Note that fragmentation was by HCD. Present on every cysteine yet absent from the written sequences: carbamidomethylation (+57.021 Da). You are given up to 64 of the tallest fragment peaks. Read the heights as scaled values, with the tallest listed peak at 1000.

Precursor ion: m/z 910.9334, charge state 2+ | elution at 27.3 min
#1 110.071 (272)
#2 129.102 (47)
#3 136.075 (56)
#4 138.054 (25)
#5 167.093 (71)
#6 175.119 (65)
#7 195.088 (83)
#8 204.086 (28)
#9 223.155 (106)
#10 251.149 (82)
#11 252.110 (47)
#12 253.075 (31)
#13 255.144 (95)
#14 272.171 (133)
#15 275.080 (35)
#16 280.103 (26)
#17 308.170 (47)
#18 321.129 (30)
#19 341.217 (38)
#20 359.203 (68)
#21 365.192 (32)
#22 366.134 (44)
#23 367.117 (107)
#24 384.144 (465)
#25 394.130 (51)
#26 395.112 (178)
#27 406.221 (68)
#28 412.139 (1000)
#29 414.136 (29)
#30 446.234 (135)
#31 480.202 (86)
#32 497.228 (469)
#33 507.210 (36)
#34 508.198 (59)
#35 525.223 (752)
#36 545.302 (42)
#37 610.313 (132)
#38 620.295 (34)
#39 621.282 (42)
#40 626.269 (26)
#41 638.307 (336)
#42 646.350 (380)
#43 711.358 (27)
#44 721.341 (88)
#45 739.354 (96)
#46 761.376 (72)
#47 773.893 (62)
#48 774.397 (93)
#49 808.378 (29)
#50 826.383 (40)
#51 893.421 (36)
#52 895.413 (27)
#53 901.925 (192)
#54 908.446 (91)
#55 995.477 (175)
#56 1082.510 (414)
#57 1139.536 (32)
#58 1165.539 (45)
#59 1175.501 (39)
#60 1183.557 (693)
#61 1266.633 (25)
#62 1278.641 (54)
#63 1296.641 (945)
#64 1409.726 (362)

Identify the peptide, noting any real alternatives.
CGGHILTSSFDTVSSPR (high, 99%)

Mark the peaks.
ion	m/z
y_1	175.119
y_2	272.171
y_3	359.203
y_4	446.234
y_5	545.302
y_6	646.350
y_7	761.376
y_8	908.446
y_9	995.477
y_10	1082.510
y_11	1183.557
y_12	1296.641
y_13	1409.726
y_14^2+	773.893
b_3	275.080
b_4	412.139
b_5	525.223
b_6	638.307
b_7	739.354
b_8	826.383
y_2-NH3	255.144
y_11-H2O	1165.539
y_12-H2O	1278.641
b_4-H2O	394.130
b_5-H2O	507.210
b_6-H2O	620.295
b_7-H2O	721.341
b_8-H2O	808.378
b_9-H2O	895.413
a_4	384.144
a_5	497.228
a_6	610.313
a_7	711.358
prec-H2O^2+	901.925
internal GH-CO	167.093
internal GH	195.088
internal HI-CO	223.155
internal HI	251.149
internal GGH	252.110
internal GHI	308.170
internal GGHI	365.192
immonium H	110.071
y_14^2+ iso1	774.397